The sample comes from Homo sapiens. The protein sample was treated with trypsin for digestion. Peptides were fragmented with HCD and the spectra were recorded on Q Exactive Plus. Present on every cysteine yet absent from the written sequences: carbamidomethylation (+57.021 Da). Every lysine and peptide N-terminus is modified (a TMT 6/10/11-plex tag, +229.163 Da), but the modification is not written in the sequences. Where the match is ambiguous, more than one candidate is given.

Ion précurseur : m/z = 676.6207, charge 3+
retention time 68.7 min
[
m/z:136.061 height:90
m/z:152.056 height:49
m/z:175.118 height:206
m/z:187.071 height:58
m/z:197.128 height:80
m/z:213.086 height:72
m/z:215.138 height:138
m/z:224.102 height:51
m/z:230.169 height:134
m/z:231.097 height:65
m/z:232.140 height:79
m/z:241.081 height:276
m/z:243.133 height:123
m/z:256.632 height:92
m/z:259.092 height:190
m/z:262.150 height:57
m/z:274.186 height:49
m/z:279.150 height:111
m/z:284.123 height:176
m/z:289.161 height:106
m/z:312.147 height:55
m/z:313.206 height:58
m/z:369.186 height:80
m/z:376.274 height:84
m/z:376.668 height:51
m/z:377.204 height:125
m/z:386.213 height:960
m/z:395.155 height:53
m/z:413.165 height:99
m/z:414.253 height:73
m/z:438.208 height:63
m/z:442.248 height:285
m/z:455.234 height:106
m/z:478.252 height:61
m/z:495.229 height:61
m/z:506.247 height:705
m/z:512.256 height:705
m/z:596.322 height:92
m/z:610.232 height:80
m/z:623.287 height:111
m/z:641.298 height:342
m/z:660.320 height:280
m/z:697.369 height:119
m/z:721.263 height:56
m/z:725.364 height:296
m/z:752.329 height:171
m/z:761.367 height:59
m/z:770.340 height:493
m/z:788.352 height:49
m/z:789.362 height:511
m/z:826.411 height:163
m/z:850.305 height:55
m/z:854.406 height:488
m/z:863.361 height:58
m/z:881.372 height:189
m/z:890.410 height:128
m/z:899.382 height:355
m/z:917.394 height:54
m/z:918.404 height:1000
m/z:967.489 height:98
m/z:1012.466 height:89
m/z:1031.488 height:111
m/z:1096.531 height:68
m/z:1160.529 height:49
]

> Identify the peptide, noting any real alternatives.
M(+15.99)EPGEELEEEGS(+79.97)PGGR - very high

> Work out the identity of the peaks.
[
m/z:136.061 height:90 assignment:unknown
m/z:152.056 height:49 assignment:unknown
m/z:175.118 height:206 assignment:y1
m/z:187.071 height:58 assignment:int GE
m/z:197.128 height:80 assignment:unknown
m/z:213.086 height:72 assignment:unknown
m/z:215.138 height:138 assignment:int EL-CO
m/z:224.102 height:51 assignment:unknown
m/z:230.169 height:134 assignment:intact tag
m/z:231.097 height:65 assignment:int EE-CO
m/z:232.140 height:79 assignment:y2
m/z:241.081 height:276 assignment:int EE-H2O
m/z:243.133 height:123 assignment:int EL
m/z:256.632 height:92 assignment:y6-H3PO4(2+)
m/z:259.092 height:190 assignment:int EE
m/z:262.150 height:57 assignment:unknown
m/z:274.186 height:49 assignment:unknown
m/z:279.150 height:111 assignment:unknown
m/z:284.123 height:176 assignment:int EPG
m/z:289.161 height:106 assignment:y3
m/z:312.147 height:55 assignment:unknown
m/z:313.206 height:58 assignment:unknown
m/z:369.186 height:80 assignment:y4-NH3
m/z:376.274 height:84 assignment:unknown
m/z:376.668 height:51 assignment:unknown
m/z:377.204 height:125 assignment:b1
m/z:386.213 height:960 assignment:y4
m/z:395.155 height:53 assignment:unknown
m/z:413.165 height:99 assignment:int EPGE
m/z:414.253 height:73 assignment:unknown
m/z:438.208 height:63 assignment:unknown
m/z:442.248 height:285 assignment:b2-CH4SO
m/z:455.234 height:106 assignment:y5-H3PO4
m/z:478.252 height:61 assignment:a2
m/z:495.229 height:61 assignment:unknown
m/z:506.247 height:705 assignment:b2
m/z:512.256 height:705 assignment:y6-H3PO4
m/z:596.322 height:92 assignment:b4-CH4SO
m/z:610.232 height:80 assignment:y6
m/z:623.287 height:111 assignment:unknown
m/z:641.298 height:342 assignment:y7-H3PO4
m/z:660.320 height:280 assignment:b4
m/z:697.369 height:119 assignment:unknown
m/z:721.263 height:56 assignment:y7-H2O
m/z:725.364 height:296 assignment:b5-CH4SO
m/z:752.329 height:171 assignment:unknown
m/z:761.367 height:59 assignment:a5
m/z:770.340 height:493 assignment:y8-H3PO4
m/z:788.352 height:49 assignment:unknown
m/z:789.362 height:511 assignment:b5
m/z:826.411 height:163 assignment:unknown
m/z:850.305 height:55 assignment:y8-H2O
m/z:854.406 height:488 assignment:b6-CH4SO
m/z:863.361 height:58 assignment:unknown
m/z:881.372 height:189 assignment:unknown
m/z:890.410 height:128 assignment:a6
m/z:899.382 height:355 assignment:y9-H3PO4
m/z:917.394 height:54 assignment:unknown
m/z:918.404 height:1000 assignment:b6
m/z:967.489 height:98 assignment:b7-CH4SO
m/z:1012.466 height:89 assignment:y10-H3PO4
m/z:1031.488 height:111 assignment:b7
m/z:1096.531 height:68 assignment:b8-CH4SO
m/z:1160.529 height:49 assignment:b8
]

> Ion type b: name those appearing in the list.
b1, b2, b4, b5, b6, b7 and b8.